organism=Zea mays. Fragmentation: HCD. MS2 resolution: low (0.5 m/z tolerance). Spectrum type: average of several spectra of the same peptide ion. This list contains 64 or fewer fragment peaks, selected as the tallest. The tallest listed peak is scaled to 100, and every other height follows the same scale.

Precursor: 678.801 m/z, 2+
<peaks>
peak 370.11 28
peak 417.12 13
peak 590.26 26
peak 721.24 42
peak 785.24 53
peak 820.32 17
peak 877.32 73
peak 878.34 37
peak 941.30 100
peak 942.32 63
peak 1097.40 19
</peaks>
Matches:
1. SATGVGVMM(ox)NDMK [0.30]
2. SATGVGVM(ox)MNDMK [0.30]
3. SATGVGVMMNDM(ox)K [0.25]
Protein: Alcohol dehydrogenase class-3 (FDH, P93629) | Residues: 120-132 | Organism: Zea mays
Marked peaks, taking the likeliest candidate:
<peaks>
peak 370.11 28 unassigned
peak 417.12 13 unassigned
peak 590.26 26 unassigned
peak 721.24 42 unassigned
peak 785.24 53 y6
peak 820.32 17 unassigned
peak 877.32 73 unassigned
peak 878.34 37 unassigned
peak 941.30 100 y8
peak 942.32 63 y8 isotope
peak 1097.40 19 y10
</peaks>